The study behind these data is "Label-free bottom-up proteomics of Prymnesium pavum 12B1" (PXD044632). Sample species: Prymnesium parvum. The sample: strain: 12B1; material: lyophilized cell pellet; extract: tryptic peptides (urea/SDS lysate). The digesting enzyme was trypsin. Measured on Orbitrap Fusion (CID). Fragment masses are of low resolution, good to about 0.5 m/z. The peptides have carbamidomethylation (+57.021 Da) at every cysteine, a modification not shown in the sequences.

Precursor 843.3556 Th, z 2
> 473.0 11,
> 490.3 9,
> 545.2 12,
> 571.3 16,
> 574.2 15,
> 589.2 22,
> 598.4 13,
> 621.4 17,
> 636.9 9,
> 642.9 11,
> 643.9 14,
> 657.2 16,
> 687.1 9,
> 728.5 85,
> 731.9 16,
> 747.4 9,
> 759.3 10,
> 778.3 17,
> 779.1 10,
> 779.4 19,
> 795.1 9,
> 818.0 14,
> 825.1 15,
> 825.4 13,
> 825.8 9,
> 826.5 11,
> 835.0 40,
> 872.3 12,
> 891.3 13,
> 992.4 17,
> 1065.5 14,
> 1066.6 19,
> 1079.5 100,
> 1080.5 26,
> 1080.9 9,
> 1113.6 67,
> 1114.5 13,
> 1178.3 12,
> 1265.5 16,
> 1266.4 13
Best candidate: EYQSVSTLDEDEDR (99%)
Modified residues: none; Chemical formula: C68H104N18O32; Explained intensity: 30%; Bond coverage: 5 of 13; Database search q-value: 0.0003; Protein match: MORN repeat-containing protein 5 (AB1Y20_006182, A0AB34J2I4); Position in protein: 160-173; Precursor neutral mass: 1684.697 Da; Stretches of unproven order: E1-Q3, S4-V5, D9-R14
Peak assignments: 778.3 y6; 891.3 y7; 992.4 y8; 1079.5 y9; 1265.5 y11; 490.3 b4-H2O; 589.2 b5-H2O; 1080.5 y9 isotope; 1266.4 y11 isotope